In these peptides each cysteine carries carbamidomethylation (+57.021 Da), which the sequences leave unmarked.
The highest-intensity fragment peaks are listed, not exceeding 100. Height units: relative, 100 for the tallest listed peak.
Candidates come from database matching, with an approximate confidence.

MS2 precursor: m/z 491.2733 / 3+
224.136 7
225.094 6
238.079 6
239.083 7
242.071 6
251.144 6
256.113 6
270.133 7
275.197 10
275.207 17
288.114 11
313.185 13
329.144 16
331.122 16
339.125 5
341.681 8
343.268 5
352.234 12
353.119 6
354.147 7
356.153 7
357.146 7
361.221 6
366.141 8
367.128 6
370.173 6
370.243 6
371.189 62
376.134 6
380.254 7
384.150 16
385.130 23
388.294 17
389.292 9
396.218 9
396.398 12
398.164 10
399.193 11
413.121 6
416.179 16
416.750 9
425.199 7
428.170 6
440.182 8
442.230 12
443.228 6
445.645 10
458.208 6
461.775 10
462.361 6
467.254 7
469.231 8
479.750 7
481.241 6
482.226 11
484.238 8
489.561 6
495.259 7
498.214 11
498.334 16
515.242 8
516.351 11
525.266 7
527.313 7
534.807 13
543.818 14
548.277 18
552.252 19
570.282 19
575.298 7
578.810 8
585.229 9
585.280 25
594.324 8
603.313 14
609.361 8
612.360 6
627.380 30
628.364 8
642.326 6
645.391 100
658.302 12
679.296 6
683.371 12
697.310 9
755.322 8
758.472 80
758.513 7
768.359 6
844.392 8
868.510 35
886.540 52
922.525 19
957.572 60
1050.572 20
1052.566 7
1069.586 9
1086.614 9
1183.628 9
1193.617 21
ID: LANSEAQIEQIKK
Certainty: 0.99
PTMs: none
Mass error: -4.2 ppm
Cleavages seen: 8 of 12
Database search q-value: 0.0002
Protein match: Cerebellin-4-like (LOC113093325, A0A6P6P1N2)
Position in protein: 72-84
Order not shown by the fragments: L1-S4
Peaks accounted for: 275.207 (y2), 388.294 (y3), 516.351 (y4), 645.391 (y5), 758.472 (y6), 886.540 (y7), 957.572 (y8), 1086.614 (y9), 543.818 (y9^2+), 515.242 (b5), 627.380 (y5-H2O), 628.364 (y5-NH3), 868.510 (y7-H2O), 1069.586 (y9-NH3), 534.807 (y9-H2O^2+), 578.810 (y10-NH3^2+), 498.214 (b5-NH3), 697.310 (b7-NH3), 313.185 (internal AQI), 329.144 (internal EAQ), 331.122 (internal NSE), 370.243 (internal QIK), 371.189 (internal QIE), 416.179 (internal SEAQ), 442.230 (internal EAQI)

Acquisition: Digestion was done with trypsin. The spectra were recorded on timsTOF Pro.